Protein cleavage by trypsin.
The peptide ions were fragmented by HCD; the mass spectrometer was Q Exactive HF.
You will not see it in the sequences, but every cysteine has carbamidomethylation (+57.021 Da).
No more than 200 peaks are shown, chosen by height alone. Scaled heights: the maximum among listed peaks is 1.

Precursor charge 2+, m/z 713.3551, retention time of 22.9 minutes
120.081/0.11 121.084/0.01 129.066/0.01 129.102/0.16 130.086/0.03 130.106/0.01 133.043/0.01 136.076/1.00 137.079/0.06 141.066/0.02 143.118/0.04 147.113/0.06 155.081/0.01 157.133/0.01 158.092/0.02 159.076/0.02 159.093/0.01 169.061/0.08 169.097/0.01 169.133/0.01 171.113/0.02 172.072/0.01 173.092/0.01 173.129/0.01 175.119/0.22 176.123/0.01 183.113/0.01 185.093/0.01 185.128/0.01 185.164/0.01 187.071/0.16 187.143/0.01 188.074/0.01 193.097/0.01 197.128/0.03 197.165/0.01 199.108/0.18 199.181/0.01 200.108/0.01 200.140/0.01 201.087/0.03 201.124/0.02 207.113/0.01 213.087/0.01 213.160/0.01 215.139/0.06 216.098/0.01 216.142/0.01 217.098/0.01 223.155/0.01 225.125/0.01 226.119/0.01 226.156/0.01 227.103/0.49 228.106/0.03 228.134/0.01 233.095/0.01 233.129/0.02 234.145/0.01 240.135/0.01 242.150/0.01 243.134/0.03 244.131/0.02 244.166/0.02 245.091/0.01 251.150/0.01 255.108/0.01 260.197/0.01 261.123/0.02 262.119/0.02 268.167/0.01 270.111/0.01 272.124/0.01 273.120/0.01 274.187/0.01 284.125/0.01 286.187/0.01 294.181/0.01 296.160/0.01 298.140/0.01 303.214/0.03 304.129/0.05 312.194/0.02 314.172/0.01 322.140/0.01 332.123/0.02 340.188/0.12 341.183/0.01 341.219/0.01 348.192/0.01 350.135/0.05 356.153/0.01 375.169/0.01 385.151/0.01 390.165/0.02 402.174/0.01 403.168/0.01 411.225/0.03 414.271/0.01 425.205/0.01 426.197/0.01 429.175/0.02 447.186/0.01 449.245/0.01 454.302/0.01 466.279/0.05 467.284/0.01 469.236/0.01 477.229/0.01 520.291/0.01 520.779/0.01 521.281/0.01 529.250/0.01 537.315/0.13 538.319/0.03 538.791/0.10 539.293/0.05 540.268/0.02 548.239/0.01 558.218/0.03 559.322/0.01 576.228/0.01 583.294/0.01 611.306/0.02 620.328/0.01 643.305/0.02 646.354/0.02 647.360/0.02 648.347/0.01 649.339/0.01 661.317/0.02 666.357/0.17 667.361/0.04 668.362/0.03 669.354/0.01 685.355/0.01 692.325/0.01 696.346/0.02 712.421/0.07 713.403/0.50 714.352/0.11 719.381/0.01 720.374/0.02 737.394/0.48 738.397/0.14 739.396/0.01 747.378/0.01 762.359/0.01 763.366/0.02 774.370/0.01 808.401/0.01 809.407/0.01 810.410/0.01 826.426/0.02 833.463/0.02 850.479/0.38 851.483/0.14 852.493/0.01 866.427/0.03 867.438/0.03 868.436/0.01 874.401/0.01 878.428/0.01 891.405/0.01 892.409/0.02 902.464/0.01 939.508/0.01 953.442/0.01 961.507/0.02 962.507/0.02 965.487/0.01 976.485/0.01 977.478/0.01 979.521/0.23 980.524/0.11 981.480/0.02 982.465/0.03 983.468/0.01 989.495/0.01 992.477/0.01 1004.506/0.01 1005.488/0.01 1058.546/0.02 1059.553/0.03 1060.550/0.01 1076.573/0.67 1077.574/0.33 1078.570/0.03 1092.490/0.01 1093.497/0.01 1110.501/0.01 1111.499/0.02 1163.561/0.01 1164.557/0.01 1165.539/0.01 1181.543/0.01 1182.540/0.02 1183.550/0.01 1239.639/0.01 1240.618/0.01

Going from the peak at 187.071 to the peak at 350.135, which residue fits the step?
Taking the difference yields 163.064, in agreement with tyrosine (Y), residue mass 163.063.

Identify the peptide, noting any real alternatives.
EGYPEIAEAYKR
Certainty: confident
Could also be: nothing close

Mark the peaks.
mz,ion
136.076,immonium Y
137.079,immonium Y isotope
157.133,int IA-CO
158.092,y1-NH3
159.076,a2
169.061,b2-H2O
173.092,int AE-CO
175.119,y1
176.123,y1 isotope
185.128,int IA
187.071,b2
188.074,b2 isotope
199.108,int PE-CO
201.087,int AE
215.139,int EI-CO
216.142,int EI-CO isotope
225.125,int EI-H2O
227.103,int PE
228.106,int PE isotope
233.129,int YP-CO
243.134,int EI
261.123,int YP
272.124,int AEA
286.187,y2-NH3
296.160,int EIA-H2O
303.214,y2
314.172,int EIA
322.140,a3
332.123,b3-H2O
340.188,int PEI
350.135,b3
390.165,int YPE
411.225,int PEIA
429.175,b4-H2O
447.186,b4
466.279,y3
467.284,y3 isotope
520.291,y4-NH3
537.315,y4
538.319,y4 isotope
538.791,y9(2+)
539.293,y9(2+) isotope
540.268,int PEIAE
548.239,a5
558.218,b5-H2O
576.228,b5
611.306,int PEIAEA
620.328,y10(2+)
648.347,y5-H2O
666.357,y5
667.361,y5 isotope
668.362,y5 2nd isotope
719.381,y6-H2O
720.374,y6-NH3
737.394,y6
738.397,y6 isotope
739.396,y6 2nd isotope
850.479,y7
851.483,y7 isotope
852.493,y7 2nd isotope
961.507,y8-H2O
962.507,y8-H2O isotope
979.521,y8
980.524,y8 isotope
1059.553,y9-NH3
1060.550,y9-NH3 isotope
1076.573,y9
1077.574,y9 isotope
1078.570,y9 2nd isotope
1239.639,y10

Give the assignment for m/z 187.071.
Peak m/z 187.071 -> b2: the first 2 residues (EG), charge 1+.

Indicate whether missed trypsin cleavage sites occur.
1, after K11.

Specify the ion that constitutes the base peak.
That peak, m/z 136.076, is immonium Y: the immonium ion of tyrosine.